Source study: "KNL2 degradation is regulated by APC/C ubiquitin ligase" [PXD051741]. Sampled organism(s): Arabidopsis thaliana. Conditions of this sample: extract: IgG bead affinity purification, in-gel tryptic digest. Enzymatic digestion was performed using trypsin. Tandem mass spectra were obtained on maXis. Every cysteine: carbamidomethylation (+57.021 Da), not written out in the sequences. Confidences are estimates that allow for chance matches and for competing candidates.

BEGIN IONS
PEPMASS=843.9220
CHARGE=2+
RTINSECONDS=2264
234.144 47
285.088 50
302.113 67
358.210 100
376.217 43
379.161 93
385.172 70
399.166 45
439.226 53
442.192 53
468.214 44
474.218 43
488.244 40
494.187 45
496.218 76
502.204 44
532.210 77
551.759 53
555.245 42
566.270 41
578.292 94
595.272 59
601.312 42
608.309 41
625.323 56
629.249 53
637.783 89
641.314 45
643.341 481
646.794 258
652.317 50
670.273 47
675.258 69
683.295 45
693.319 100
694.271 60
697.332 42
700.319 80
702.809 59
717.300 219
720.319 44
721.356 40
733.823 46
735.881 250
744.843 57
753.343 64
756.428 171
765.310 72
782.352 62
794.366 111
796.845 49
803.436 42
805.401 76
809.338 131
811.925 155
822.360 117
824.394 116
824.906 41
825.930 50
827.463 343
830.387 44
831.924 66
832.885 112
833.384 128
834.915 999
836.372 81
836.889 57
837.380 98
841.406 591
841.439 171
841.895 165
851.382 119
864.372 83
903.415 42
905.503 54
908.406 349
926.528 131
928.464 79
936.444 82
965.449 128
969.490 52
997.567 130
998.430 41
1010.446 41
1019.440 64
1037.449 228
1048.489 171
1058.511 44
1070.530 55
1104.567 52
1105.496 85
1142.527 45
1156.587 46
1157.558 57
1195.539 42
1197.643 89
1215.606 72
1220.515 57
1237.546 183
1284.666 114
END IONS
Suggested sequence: ESPAM[Oxidation]HITDLTVSAAK (0.90)
Modifications: oxidation on M5; Matched intensity: 19%; Neutral mass: 1685.829 Da; Residues whose order the peaks leave open: E1-S2, P3-A4, H6-I7, T8-D9, L10-V12, S13-K16
Peak identities:
- 358.21: y4-H2O
- 376.22: y4
- 385.17: b4
- 468.21: b5-CH4SO
- 532.21: b5
- 735.88: y14(2+)
- 782.35: b7
- 811.93: prec-CH4SO(2+)
- 834.92: prec-H2O(2+)
- 905.50: y9
- 998.43: b9
- 1284.67: y12-H2O